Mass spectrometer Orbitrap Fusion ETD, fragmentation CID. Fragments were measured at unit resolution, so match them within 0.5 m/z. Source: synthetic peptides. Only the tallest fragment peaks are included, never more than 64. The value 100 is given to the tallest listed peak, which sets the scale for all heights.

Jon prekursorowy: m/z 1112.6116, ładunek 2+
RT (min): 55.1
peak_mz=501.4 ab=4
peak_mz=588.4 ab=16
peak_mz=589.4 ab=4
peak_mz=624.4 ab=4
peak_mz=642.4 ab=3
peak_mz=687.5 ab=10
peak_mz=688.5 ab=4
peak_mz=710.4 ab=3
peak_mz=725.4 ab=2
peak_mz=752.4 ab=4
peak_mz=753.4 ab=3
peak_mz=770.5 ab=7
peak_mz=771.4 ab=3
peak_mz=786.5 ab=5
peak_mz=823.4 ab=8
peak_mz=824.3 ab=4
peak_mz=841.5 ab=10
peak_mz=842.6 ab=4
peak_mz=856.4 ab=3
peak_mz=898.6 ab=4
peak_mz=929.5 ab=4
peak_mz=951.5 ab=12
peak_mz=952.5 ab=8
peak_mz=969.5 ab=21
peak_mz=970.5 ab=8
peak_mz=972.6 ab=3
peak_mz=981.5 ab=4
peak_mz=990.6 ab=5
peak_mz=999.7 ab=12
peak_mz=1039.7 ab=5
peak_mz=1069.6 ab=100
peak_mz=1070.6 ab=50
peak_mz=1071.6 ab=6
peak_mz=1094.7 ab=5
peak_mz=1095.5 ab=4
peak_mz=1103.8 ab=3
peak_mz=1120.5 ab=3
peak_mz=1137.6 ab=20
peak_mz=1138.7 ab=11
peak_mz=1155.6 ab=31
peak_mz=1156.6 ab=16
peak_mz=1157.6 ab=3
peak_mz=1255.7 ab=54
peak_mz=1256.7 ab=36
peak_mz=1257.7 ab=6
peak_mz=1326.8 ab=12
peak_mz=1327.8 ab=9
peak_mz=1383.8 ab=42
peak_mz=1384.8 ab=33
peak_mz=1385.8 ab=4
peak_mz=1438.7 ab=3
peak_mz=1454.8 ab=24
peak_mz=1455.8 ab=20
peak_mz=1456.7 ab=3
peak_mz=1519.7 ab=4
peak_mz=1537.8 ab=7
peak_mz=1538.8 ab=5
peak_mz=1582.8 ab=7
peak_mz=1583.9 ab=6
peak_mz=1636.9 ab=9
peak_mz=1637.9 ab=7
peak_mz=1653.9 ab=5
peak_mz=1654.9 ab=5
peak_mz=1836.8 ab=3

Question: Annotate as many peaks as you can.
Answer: 501.4 y4, 588.4 y5, 687.5 y6, 786.5 y7, 972.6 y8, 1069.6 y9, 1255.7 y10, 1326.8 y11, 1383.8 y12, 1454.8 y13, 1582.8 y14, 1653.9 y15, 999.7 y19^2, 642.4 b7, 770.5 b8, 841.5 b9, 898.6 b10, 969.5 b11, 1155.6 b12, 1438.7 b14, 1537.8 b15, 1636.9 b16, 624.4 b7-H2O, 752.4 b8-H2O, 823.4 b9-H2O, 951.5 b11-H2O, 1137.6 b12-H2O, 1519.7 b15-H2O, 589.4 y5 isotope, 688.5 y6 isotope, 771.4 b8 isotope, 842.6 b9 isotope, 970.5 b11 isotope, 1070.6 y9 isotope, 1138.7 b12-H2O isotope, 1156.6 b12 isotope, 1256.7 y10 isotope, 1327.8 y11 isotope, 1384.8 y12 isotope, 1455.8 y13 isotope, 1538.8 b15 isotope, 1583.9 y14 isotope, 1637.9 b16 isotope, 1654.9 y15 isotope

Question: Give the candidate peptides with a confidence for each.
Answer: IIGGTEAQAGAWPWVVSLQIK
Chance of being right: 0.99

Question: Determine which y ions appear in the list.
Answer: y4, y5, y6, y7, y8, y9, y10, y11, y12, y13, y14, y15 and y19.

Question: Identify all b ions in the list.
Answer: b7, b8, b9, b10, b11, b12, b14, b15 and b16.